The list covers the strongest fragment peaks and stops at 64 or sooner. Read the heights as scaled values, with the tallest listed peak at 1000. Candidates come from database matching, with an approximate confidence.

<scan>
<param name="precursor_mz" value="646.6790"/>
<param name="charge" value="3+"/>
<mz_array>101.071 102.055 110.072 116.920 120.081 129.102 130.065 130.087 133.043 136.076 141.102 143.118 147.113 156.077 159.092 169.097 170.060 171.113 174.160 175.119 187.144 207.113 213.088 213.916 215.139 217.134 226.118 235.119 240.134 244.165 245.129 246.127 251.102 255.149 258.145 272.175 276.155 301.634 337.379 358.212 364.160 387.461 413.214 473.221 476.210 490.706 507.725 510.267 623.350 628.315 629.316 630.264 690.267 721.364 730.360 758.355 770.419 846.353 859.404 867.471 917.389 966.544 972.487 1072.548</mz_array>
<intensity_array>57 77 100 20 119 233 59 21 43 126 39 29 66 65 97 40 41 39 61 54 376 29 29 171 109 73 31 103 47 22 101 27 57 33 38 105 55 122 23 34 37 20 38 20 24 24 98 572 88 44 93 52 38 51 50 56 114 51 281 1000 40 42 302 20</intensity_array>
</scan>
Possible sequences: {"TIEEKEEIVPFLPHEK": "99%"}
Molecular formula: C89H140N20O28
Mass error: +0.3 ppm
Intensity explained: 67%
Backbone bonds with an ion: 12 of 15
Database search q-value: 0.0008
Neutral mass: 1937.015 Da
Residues the ladder does not order: T1-I2, K5-E6
Interpreted peaks: 147.113 [y1] | 276.155 [y2] | 413.214 [y3] | 207.113 [y3²⁺] | 510.267 [y4] | 623.350 [y5] | 770.419 [y6] | 867.471 [y7] | 966.544 [y8] | 215.139 [b2] | 473.221 [b4] | 730.360 [b6] | 859.404 [b7] | 972.487 [b8] | 129.102 [y1-H2O] | 130.087 [y1-NH3] | 258.145 [y2-H2O] | 187.144 [a2] | 217.134 [int. PF-CO] | 235.119 [int. PH] | 245.129 [int. PF] | 358.212 [int. PFL] | 364.160 [int. PHE] | 721.364 [int. PFLPHE] | 102.055 [imm E] | 110.072 [imm H] | 120.081 [imm F]

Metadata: The sample under study is from Xenopus laevis. The peptides result from digestion with trypsin. Instrument for these spectra: Q Exactive HF-X. The software merged each recognised isotope cluster into one peak at charge 1.